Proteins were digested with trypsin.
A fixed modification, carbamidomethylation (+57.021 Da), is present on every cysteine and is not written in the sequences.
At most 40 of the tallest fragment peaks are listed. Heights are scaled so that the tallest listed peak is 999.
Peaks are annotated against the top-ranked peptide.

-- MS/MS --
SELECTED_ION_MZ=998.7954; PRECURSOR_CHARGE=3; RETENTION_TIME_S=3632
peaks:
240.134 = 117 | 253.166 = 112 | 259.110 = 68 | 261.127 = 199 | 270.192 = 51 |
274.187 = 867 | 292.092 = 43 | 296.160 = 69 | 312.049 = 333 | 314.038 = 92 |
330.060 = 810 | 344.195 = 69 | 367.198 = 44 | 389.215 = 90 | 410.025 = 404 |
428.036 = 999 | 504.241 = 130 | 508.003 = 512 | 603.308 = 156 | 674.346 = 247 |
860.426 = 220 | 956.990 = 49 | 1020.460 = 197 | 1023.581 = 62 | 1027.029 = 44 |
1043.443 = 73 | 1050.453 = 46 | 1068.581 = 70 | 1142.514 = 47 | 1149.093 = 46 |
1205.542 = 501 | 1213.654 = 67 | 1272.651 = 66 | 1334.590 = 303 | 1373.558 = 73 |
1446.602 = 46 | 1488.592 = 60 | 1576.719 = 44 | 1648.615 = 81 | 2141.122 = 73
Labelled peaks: y2 274.187 | y3 389.215 | y4 504.241 | y5 603.308 | y6 674.346 | y7 860.426 | y8 1020.460 | y10 1205.542 | y11 1334.590 | b9-NH3 1043.443 | b10-NH3 1142.514
Hits:
  QGTQSWKDEVLM(ox)IQEGQCWAVDDVR, 90%
Chemical formula: C127H196N36O44S2
Theoretical neutral mass: 2993.3648 Da
Error: -0.1 ppm
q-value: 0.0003
Observed mass: 2993.364 Da